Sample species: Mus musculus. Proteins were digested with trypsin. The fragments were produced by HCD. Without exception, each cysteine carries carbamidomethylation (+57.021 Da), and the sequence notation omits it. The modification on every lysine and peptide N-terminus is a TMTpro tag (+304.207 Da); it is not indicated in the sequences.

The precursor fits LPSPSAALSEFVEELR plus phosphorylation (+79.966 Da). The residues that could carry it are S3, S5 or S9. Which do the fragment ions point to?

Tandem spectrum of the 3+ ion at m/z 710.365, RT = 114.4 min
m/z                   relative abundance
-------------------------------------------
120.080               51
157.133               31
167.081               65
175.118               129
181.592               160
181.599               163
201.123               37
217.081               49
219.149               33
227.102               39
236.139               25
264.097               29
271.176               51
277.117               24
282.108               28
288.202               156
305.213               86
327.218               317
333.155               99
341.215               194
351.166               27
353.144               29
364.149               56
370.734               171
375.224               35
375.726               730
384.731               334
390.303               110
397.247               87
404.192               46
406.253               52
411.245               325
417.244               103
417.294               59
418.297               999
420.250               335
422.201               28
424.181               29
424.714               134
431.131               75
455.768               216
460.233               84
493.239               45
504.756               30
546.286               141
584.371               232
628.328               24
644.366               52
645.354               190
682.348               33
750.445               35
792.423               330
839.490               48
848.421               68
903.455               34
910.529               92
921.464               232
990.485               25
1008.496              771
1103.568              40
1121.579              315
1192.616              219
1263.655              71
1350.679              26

The modification is on S3: LPS(ph)PSAALSEFVEELR. The assignment to S3 agrees with b3 at 682.348 and y12 at 1350.679, while the assignment to S5 does not. The fragment evidence, b7 at 1008.496, b8 at 1121.579 and y10 at 1192.616, agrees with S3 but not with S9.

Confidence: very strong
Peak identities: 175.118 -> y1; 288.202 -> y2; 417.244 -> y3; 546.286 -> y4; 645.354 -> y5; 792.423 -> y6; 921.464 -> y7; 504.756 -> y8^2+; 1192.616 -> y10; 1263.655 -> y11; 1350.679 -> y12; 418.297 -> b1; 682.348 -> b3; 1008.496 -> b7; 1121.579 -> b8; 271.176 -> y2-NH3; 628.328 -> y5-NH3; 903.455 -> y7-H2O; 584.371 -> b3-H3PO4; 848.421 -> b5-H2O; 839.490 -> b6-H3PO4; 910.529 -> b7-H3PO4; 390.303 -> a1; 201.123 -> internal-LS; 217.081 -> internal-SE; 277.117 -> internal-EF; 364.149 -> internal-SEF; 120.080 -> F immonium; 305.213 -> cleaved tag